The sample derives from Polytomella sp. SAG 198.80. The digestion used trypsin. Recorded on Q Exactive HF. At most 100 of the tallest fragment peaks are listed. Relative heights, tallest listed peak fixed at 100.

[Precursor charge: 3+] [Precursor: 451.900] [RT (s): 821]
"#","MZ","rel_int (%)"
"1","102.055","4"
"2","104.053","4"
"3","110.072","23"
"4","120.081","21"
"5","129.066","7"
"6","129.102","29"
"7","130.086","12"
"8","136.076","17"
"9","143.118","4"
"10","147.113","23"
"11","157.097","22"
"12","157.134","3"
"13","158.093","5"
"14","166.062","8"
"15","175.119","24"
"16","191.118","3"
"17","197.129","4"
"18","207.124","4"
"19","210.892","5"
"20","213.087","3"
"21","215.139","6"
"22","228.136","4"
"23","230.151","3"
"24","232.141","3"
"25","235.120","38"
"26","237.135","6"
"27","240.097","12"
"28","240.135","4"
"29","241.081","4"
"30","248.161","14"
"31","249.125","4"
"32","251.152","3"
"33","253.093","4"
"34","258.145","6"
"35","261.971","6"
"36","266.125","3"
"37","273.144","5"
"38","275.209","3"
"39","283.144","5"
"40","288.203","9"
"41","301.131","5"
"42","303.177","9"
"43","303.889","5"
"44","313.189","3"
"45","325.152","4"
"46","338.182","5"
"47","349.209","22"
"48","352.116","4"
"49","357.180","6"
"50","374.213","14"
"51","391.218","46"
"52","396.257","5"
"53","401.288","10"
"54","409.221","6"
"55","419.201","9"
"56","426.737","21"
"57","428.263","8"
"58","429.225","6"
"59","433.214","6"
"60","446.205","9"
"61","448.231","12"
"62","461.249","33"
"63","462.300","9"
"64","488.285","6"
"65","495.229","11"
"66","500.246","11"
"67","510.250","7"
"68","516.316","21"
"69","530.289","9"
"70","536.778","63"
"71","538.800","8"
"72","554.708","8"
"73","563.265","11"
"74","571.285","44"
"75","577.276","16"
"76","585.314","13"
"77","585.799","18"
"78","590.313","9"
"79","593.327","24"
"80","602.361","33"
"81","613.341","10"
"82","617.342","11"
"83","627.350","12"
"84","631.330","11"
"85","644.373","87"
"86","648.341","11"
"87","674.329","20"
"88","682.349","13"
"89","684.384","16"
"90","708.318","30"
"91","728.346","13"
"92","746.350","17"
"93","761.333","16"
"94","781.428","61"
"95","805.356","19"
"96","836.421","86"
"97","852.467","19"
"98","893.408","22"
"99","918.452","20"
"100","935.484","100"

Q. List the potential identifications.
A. SPPHVNEMLTTK
Est. probability: 0.99

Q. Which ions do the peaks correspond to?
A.
m/z 147.113: y1
m/z 248.161: y2
m/z 349.209: y3
m/z 462.300: y4
m/z 593.327: y5
m/z 836.421: y7
m/z 935.484: y8
m/z 536.778: y9^2+
m/z 585.314: y10^2+
m/z 419.201: b4
m/z 129.102: y1-H2O
m/z 130.086: y1-NH3
m/z 230.151: y2-H2O
m/z 918.452: y8-NH3
m/z 157.097: a2
m/z 448.231: internal PHVN
m/z 577.276: internal PHVNE
m/z 674.329: internal PPHVNE
m/z 708.318: internal PHVNEM
m/z 102.055: E immonium
m/z 104.053: M immonium
m/z 110.072: H immonium

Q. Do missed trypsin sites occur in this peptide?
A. Zero.

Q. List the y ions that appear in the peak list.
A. y1, y2, y3, y4, y5, y7, y8, y9 and y10.